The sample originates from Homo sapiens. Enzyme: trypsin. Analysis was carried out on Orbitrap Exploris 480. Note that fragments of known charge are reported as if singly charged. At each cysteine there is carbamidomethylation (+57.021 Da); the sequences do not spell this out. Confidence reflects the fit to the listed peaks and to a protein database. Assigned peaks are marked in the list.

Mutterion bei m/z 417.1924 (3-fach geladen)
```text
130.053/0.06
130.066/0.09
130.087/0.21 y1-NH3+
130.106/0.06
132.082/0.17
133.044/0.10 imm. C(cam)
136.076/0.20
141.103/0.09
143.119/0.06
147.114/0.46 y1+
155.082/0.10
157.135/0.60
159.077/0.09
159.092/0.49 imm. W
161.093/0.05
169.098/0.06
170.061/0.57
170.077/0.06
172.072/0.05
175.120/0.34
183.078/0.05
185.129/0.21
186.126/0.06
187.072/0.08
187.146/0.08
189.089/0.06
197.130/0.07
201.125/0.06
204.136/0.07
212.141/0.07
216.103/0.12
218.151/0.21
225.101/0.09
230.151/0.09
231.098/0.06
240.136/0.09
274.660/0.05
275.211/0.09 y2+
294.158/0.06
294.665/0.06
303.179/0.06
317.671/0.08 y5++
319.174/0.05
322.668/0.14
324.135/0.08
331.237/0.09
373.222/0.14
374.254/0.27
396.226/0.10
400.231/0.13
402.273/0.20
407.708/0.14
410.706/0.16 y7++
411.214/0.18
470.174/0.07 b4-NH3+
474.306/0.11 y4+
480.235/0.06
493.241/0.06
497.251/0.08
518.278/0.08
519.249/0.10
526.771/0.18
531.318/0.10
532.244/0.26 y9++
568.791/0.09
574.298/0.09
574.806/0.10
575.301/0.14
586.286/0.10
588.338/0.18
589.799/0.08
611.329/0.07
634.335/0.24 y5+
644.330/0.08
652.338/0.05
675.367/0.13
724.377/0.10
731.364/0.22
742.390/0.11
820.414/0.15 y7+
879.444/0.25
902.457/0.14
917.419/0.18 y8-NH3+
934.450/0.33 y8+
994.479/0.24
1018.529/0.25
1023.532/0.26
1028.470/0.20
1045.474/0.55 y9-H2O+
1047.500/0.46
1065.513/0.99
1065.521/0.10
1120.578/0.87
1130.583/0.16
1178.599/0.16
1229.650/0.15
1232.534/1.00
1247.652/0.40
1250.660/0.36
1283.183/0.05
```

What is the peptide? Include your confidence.
WENGECAQKK 99%

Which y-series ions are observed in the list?
y1, y2, y4, y5, y7, y8 and y9.

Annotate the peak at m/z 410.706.
m/z 410.706: y7++, the last 7 residues (GECAQKK), charge 2+.

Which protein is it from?
Beta-lactoglobulin (LGB, P02754, Bos taurus), residues 77 to 86.

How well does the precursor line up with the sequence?
By calculation the m/z is 417.1925, which means an error of -0.3 ppm.